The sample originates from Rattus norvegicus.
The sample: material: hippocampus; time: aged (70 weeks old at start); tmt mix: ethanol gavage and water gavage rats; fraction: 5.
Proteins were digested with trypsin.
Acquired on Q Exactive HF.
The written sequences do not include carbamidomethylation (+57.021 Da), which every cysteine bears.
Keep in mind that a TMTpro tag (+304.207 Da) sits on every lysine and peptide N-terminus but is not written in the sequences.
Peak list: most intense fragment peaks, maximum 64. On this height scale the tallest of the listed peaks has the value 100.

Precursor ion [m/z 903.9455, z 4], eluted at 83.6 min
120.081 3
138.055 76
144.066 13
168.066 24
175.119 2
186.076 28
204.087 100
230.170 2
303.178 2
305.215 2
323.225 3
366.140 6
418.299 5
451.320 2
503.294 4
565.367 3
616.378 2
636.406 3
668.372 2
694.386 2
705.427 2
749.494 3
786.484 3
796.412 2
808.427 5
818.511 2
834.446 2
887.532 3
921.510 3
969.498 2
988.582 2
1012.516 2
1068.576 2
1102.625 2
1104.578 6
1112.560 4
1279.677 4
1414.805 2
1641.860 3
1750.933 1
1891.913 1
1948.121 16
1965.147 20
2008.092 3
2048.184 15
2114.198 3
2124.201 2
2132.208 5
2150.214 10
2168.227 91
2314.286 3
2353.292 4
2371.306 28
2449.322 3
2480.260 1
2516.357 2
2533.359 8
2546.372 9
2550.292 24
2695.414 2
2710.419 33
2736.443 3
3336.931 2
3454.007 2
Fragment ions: 204.087 [oxonium HexNAc], 2168.227 [Y1+], 138.055 [oxonium HexNAc fragment], 2371.306 [Y2+], 186.076 [oxonium HexNAc-H2O], 168.066 [oxonium HexNAc-2H2O], 1965.147 [Y0+], 144.066 [oxonium HexNAc fragment], 2533.359 [Y3+], 366.140 [oxonium HexHexNAc], 418.299 [b1+], 503.294 [y4+], 565.367 [b2+], 636.406 [b3+], 786.484 [y7+], 120.081 [Imm-F], 749.494 [b4+], 887.532 [y8+], 2314.286 [Y1+Fuc+], 305.215 [tag ion], 175.119 [y1+], 988.582 [y9+], 2695.414 [Y4+], 616.378 [y5+], 1102.625 [y10+], 303.178 [y2+]
Rank 1: LFALNNTTGLITVQR with an N-glycan of composition HexNAc5Hex3Fuc1 (+1647.613 Da); the site is not settled
Assignment confidence: 90%
Also possible: none close
Precursor neutral mass: 3611.753 Da